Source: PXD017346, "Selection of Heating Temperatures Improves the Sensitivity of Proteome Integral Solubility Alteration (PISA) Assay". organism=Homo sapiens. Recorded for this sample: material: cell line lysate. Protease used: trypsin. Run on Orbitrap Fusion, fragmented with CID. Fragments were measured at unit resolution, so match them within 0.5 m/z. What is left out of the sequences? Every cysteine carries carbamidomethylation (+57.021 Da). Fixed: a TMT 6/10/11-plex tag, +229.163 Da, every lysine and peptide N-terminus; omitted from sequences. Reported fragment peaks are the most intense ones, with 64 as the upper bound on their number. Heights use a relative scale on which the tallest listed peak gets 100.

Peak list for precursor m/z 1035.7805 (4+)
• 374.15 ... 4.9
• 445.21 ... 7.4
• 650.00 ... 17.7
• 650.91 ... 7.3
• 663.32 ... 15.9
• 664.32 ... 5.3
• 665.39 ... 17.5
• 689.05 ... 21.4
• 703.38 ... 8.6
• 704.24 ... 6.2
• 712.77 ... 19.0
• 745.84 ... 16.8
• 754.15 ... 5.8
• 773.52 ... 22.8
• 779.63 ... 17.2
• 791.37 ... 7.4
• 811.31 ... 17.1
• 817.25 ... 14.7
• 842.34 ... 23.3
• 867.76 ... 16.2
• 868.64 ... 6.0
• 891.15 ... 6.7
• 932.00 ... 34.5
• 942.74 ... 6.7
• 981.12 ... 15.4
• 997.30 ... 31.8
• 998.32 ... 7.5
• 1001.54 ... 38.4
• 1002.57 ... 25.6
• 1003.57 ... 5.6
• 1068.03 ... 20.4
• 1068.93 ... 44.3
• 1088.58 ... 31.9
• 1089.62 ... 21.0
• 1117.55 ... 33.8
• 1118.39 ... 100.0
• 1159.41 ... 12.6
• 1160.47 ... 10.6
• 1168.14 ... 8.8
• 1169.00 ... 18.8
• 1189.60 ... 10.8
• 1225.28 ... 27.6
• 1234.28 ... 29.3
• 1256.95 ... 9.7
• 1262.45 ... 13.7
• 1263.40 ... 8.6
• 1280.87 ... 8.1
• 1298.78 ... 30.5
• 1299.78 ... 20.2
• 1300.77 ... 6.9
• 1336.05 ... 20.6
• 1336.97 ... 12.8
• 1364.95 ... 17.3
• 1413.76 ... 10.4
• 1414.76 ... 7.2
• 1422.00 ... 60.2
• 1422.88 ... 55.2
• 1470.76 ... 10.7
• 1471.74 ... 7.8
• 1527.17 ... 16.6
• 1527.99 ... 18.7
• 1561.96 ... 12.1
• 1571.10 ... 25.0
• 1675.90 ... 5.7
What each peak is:
y3 +AQR 374.15
y4 +A 445.21
y6 +SM 663.32
y7 +Q 791.37
y9 +PL 1001.54
y10 +S 1088.58
y12 +PL 1298.78
y12^2 650.00
y13 +D 1413.76
y14 +G 1470.76
b10^2 703.38
b11^2 +T 754.15
b12^2 +N 811.31
b13^2 +L 867.76
b14^2 +Q 932.00
b15^2 +M 997.30
b17^2 +AA 1068.03
b18^2 +V 1117.55
b19^2 +T 1168.14
b21^2 +MG 1262.45
b22^2 +F 1336.05
b24^2 +GD 1422.00
b26^2 +PL 1527.17
b19-18^2 1159.41
y6 isotope 664.32
y9 isotope 1002.57
y10 isotope 1089.62
y12 isotope 1299.78
y13 isotope 1414.76
y14 isotope 1471.74
Top candidate: QTIAHQQQQLTNLQMAAVTMGFGDPLSPLQSMAAQR
Match probability: 0.99
Bonds covered: 19 of 35
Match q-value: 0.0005
Protein's organism: Homo sapiens
Measured neutral mass: 4139.093 Da